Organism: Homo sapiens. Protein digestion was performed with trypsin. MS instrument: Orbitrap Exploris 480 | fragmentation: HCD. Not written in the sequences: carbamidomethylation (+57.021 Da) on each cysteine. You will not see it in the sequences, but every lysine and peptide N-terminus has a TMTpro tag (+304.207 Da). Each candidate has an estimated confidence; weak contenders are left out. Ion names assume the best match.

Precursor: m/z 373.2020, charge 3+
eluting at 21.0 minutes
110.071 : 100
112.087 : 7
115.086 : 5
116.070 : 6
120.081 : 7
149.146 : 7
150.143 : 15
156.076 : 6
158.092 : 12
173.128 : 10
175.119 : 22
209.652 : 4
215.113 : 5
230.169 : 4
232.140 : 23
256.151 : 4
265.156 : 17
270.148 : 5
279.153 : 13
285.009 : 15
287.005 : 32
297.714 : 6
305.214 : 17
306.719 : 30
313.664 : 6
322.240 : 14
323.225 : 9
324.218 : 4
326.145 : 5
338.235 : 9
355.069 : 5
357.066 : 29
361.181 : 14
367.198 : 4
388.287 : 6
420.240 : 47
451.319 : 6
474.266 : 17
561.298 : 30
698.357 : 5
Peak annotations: 175.119: y1; 232.140: y2; 361.181: y3; 474.266: y4; 561.298: y5; 698.357: y6; 420.240: b1; 279.153: b2 2+; 158.092: y1-NH3; 215.113: y2-NH3; 270.148: b2-H2O 2+; 313.664: b3-H2O 2+; 367.198: prec-H2O 3+; 110.071: imm. H; 112.087: imm. R-NH3; 305.214: whole tag
Best candidate: DHSLEGR - very strong
PTMs: only the fixed ones
Calculated mass: 1116.5848 Da
Error: -0.6 ppm
Backbone bonds with an ion: 6 of 6
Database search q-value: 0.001
Protein: Glutaminyl-peptide cyclotransferase (QPCT, Q16769)
Location: 286-292
Protein's organism: Homo sapiens
Precursor neutral mass: 1116.584 Da
Stretches of unproven order: none